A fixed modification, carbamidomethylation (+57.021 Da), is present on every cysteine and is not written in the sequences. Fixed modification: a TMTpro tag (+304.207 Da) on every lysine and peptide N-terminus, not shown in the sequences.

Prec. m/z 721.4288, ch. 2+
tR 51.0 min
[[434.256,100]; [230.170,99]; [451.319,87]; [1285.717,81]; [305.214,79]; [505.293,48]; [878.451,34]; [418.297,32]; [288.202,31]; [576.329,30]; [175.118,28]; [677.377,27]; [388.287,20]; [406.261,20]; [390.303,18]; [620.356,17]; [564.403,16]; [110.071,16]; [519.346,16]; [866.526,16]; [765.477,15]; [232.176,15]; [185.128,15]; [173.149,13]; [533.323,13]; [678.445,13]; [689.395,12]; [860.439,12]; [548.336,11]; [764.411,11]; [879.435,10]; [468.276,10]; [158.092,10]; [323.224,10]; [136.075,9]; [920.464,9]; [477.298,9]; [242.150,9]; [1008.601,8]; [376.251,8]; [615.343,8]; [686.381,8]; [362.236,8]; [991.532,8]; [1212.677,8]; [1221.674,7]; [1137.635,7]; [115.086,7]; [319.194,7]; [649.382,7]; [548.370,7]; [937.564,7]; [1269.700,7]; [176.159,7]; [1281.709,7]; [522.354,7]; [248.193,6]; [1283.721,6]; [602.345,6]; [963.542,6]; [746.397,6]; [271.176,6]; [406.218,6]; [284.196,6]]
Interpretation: EAATSNLK - firm, 99%
Chemical formula: C50[13C]14H110N12[15N]4O20; Calculated monoisotopic mass: 1440.8433 Da; Intensity explained: 47%; Bond coverage: 7 of 7; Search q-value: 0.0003; Source protein: Serine/threonine-protein phosphatase 2A 65 kDa regulatory subunit A alpha isoform (Ppp2r1a, Q76MZ3); Taxon: Mus musculus; Precursor neutral mass: 1440.843 Da
Fragment ions:
b1+: 434.256
y1+: 451.319
cleaved tag: 305.214
b2+: 505.293
b6+: 878.451
b3+: 576.329
b4+: 677.377
a1+: 406.261
y2+: 564.403
y5+: 866.526
y4+: 765.477
y3+: 678.445
b6-H2O+: 860.439
a3+: 548.336
b5+: 764.411
a2+: 477.298
y7+: 1008.601
b7+: 991.532
a4+: 649.382
y6+: 937.564
a7+: 963.542
b5-H2O+: 746.397

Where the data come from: The biological source of the sample is Mus musculus. Sample details: material: chondrocytes; extract: total protein (unenriched); fraction: 02. Digestion was done with trypsin. Instrument of acquisition: Orbitrap Fusion Lumos.